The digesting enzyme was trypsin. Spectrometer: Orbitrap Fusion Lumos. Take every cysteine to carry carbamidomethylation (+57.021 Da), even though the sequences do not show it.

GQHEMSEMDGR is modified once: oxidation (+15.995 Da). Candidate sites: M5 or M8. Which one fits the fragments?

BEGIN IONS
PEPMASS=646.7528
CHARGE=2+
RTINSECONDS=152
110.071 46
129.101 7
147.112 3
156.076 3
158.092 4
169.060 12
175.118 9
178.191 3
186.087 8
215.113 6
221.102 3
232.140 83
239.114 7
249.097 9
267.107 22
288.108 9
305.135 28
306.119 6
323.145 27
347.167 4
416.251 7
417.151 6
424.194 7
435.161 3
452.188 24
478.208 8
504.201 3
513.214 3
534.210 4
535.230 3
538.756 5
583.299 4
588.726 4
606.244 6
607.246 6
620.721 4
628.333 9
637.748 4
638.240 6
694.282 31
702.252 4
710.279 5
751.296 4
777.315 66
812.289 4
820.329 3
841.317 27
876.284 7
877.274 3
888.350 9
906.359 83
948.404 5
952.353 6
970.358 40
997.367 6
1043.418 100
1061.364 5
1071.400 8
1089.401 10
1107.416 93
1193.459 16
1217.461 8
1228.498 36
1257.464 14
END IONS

The modification lies on M5, hence GQHEM[Oxidation]SEMDGR. y4 at 478.208, y5 at 607.246 and y6 at 694.282 can be explained by M5 but not by M8.

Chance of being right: 99%
Marked peaks: 175.118 is y1; 232.140 is y2; 347.167 is y3; 478.208 is y4; 607.246 is y5; 694.282 is y6; 841.317 is y7; 970.358 is y8; 1107.416 is y9; 186.087 is b2; 323.145 is b3; 452.188 is b4; 1061.364 is b9; 215.113 is y2-17; 777.315 is y7-64; 906.359 is y8-64; 952.353 is y8-18; 1043.418 is y9-64; 1089.401 is y9-18; 1217.461 is y10-18; 169.060 is b2-17; 305.135 is b3-18; 306.119 is b3-17; 435.161 is b4-17; 751.296 is b7-64; 997.367 is b9-64; 158.092 is a2; 424.194 is a4; 637.748 is prec-18(2+); 638.240 is prec-17(2+); 239.114 is int. HE-28; 249.097 is int. HE-18; 267.107 is int. HE; 110.071 is imm. H